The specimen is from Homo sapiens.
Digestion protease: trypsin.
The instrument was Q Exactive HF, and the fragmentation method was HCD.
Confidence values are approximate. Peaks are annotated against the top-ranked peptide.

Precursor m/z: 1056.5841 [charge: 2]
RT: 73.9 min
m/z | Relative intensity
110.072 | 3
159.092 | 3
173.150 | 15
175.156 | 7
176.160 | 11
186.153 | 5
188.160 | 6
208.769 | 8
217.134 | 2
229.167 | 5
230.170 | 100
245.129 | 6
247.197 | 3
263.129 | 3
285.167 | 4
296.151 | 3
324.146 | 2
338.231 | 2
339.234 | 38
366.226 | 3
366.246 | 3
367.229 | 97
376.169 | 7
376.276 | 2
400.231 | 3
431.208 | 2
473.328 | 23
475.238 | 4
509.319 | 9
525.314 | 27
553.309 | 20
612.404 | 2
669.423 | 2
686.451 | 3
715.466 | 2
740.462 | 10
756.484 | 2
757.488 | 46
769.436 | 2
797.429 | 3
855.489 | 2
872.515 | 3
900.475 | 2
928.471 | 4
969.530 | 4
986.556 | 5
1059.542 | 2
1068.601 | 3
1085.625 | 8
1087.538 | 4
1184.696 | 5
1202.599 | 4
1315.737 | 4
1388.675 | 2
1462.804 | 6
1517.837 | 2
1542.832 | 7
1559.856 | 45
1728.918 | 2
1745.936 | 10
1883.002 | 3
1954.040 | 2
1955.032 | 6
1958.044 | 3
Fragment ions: immonium H (110.07) | immonium W (159.09) | int. PF-CO (217.13) | whole tag (230.17) | int. PF (245.13) | int. AGR (285.17) | a1 (339.23) | b1 (367.23) | int. PFM (376.17) | y1 (376.28) | int. WPF (431.21) | y2 (473.33) | int. PFMV (475.24) | a2 (525.31) | b2 (553.31) | y3-NH3 (612.40) | y4-NH3 (669.42) | y4 (686.45) | y5-NH3 (740.46) | y5 (757.49) | a4 (769.44) | b4 (797.43) | y6-NH3 (855.49) | y6 (872.52) | a5 (900.48) | b5 (928.47) | y7-NH3 (969.53) | y7 (986.56) | y8-NH3 (1068.60) | y8 (1085.63) | y9 (1184.70) | y10 (1315.74) | y11 (1462.80) | y12-NH3 (1542.83) | y12 (1559.86) | y13-NH3 (1728.92) | y13 (1745.94)
What it could be:
1. [+229.1629]-HWPFMVVNDAGRPK[+229.1629]	very high, 99%
Matched intensity: 81%
Protein: Heat shock cognate 71 kDa protein (HSPA8, P11142)
Position in protein: 89-102
Organism: Homo sapiens
Stretches of unproven order: G11-R12